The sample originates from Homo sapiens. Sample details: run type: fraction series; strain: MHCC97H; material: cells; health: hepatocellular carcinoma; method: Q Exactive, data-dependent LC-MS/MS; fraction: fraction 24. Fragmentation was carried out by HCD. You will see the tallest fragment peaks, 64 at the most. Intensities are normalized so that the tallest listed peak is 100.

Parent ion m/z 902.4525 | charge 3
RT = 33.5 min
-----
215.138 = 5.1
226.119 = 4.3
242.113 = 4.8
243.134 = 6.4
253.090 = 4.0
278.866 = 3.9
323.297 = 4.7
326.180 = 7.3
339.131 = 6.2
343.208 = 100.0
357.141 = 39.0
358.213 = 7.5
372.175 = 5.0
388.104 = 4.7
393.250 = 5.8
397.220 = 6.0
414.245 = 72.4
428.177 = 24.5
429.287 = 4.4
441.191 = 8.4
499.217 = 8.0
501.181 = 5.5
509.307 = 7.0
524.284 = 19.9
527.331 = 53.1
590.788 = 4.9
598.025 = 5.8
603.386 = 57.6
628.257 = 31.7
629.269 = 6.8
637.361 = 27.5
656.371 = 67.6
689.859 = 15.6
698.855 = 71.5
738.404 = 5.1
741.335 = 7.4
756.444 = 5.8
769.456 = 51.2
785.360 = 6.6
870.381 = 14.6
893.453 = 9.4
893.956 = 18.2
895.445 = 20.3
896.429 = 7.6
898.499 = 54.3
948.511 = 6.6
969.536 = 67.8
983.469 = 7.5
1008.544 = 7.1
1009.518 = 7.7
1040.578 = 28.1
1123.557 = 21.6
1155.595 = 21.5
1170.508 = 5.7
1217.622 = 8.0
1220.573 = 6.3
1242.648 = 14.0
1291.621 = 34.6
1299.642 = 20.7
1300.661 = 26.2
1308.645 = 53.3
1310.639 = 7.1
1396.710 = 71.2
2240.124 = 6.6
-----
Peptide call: GAGPQLLEELDNAPGSDAAELELAPAR isolated at M+1
Est. probability: 90%
Modified residues: none; Theoretical neutral mass: 2703.3352 Da; Share of listed intensity explained: 77%; Cleavages seen: 17 of 26; From protein: Zinc finger HIT domain-containing protein 2 (ZNHIT2, Q9UHR6); Location: 134-160; Taxon: Homo sapiens; Observed mass: 2704.336 Da (M+1 peak); Order taken from the database: G1-L6, N12-A13, P25-R27
Explained peaks:
y3: 343.208
y4: 414.245
y14(2+): 698.855
y14: 1396.710
y9: 969.536
y6: 656.371
y8: 898.499
b13: 1308.645
y5: 527.331
y7: 769.456
internal PGSD: 357.141
b13-NH3: 1291.621
y10: 1040.578
b7: 637.361
internal PGSDA: 428.177
b11: 1123.557
y11: 1155.595
y13: 1299.642
b9: 895.445
b6: 524.284
y14-H2O(2+): 689.859
y12: 1242.648
internal PGSDAA: 499.217
p-NH3(3+): 896.429
y3-NH3: 326.180
b10: 1008.544
internal LE: 243.134
b12-NH3: 1220.573
y4-NH3: 397.220
internal LE-CO: 215.138
internal LEE: 372.175
internal PGS: 242.113
internal PQ: 226.119